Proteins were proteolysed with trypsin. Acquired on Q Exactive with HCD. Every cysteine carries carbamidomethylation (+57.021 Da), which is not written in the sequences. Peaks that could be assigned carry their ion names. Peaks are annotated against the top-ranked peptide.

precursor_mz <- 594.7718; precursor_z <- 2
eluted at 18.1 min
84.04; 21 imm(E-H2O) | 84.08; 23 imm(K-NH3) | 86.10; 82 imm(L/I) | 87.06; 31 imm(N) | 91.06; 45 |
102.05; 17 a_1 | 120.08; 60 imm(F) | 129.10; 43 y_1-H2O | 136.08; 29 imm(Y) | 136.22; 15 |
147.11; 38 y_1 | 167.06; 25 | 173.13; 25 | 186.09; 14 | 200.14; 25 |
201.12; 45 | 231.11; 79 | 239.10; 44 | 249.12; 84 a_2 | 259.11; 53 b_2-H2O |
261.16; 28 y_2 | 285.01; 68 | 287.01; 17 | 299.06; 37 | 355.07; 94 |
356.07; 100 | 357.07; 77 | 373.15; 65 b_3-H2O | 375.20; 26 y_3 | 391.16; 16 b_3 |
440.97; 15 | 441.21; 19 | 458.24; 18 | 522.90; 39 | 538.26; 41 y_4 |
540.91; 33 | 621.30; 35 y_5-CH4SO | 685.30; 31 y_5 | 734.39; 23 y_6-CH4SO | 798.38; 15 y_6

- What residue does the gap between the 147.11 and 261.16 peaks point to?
  Delta = 114.05; match: asparagine (N) (residue mass 114.04).

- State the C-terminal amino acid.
  K (lysine).

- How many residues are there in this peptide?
  9 residues.

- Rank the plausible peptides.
  1. EFNIM(ox)YNNK (confidence 0.99)

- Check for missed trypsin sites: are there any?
  No.

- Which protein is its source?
  LRR receptor-like serine/threonine-protein kinase IOS1 (IOS1, Q9C8I6, Arabidopsis thaliana), residues 291 to 299; it is shared, with other genes numbering 4.

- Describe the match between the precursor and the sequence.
  The calculated m/z comes out at 594.7713, for an error of +0.8 ppm.

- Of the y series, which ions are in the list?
  y1, y2, y3, y4, y5 and y6.